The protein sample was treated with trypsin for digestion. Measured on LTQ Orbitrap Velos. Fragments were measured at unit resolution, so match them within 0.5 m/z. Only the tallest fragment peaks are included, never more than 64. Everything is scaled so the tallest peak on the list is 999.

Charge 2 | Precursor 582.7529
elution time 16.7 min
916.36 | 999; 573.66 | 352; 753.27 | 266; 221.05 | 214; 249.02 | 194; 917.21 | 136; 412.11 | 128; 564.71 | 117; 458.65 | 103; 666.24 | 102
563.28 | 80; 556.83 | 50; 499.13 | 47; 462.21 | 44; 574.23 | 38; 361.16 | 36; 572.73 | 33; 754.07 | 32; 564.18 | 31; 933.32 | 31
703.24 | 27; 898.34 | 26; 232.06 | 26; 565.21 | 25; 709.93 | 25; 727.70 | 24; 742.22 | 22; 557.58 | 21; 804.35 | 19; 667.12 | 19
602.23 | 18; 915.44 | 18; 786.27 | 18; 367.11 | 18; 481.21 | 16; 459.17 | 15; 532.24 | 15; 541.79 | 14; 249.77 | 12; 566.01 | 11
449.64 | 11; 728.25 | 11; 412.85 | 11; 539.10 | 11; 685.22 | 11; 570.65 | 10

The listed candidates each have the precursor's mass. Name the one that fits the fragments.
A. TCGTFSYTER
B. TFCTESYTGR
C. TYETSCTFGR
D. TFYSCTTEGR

TFYSCTTEGR, choice D.

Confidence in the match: 0.99
Identified fragments: y8+ at 916.36, precursor-H2O++ at 573.66, y7+ at 753.27, a2+ at 221.05, b2+ at 249.02, y8+ isotope at 917.21, b3+ at 412.11, y8++ at 458.65, y6+ at 666.24, y5+ at 563.28, b4+ at 499.13, y4+ at 462.21, y3+ at 361.16, y7+ isotope at 754.07, y5+ isotope at 564.18, b8+ at 933.32, b6+ at 703.24, y8-H2O+ at 898.34, y2+ at 232.06, y6+ isotope at 667.12, b5+ at 602.23